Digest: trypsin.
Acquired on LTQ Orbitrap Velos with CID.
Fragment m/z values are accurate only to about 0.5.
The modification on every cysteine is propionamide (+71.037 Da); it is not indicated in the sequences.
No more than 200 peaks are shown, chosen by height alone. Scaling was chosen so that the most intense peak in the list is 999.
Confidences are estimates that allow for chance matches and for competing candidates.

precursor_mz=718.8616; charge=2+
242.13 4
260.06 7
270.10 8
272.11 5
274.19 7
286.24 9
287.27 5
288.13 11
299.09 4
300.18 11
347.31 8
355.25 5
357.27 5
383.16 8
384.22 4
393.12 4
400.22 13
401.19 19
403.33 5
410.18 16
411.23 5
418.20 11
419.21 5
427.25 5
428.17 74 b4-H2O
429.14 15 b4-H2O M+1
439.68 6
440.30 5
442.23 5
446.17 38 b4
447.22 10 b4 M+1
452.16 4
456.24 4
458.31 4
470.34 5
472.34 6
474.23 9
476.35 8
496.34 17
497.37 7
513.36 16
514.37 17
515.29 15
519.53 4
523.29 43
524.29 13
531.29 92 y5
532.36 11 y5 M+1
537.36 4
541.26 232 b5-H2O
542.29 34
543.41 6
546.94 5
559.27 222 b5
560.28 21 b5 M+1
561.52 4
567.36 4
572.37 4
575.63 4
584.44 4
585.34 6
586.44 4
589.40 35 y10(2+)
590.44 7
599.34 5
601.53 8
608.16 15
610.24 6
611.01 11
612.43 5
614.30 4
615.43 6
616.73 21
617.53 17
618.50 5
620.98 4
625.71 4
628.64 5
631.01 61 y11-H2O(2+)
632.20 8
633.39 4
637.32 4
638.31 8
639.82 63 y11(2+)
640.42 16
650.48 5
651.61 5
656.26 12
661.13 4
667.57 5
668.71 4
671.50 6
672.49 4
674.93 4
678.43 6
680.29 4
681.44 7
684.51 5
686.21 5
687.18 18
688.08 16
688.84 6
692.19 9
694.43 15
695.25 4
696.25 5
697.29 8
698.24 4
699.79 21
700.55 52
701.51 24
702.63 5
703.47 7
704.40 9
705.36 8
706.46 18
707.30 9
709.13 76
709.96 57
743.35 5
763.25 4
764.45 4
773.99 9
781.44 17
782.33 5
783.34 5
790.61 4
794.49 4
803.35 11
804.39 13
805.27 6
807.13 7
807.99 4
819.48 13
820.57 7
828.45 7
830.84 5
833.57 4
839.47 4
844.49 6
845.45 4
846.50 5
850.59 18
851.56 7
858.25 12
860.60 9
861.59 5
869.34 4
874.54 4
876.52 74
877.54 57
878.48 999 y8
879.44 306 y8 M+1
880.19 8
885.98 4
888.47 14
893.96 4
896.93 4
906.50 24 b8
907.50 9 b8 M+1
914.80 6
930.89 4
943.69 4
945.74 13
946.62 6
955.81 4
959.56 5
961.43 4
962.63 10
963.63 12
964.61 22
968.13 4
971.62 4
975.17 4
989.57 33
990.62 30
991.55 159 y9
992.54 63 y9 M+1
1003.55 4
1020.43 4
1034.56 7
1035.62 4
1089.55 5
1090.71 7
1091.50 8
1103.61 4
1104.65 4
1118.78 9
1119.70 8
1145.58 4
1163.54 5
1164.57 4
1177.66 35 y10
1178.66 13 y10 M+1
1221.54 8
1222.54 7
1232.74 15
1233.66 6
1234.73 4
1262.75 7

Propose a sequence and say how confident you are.
SATWLPSYGAEVR
Confidence: 0.99

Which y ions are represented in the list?
y5, y8, y9, y10 and y11.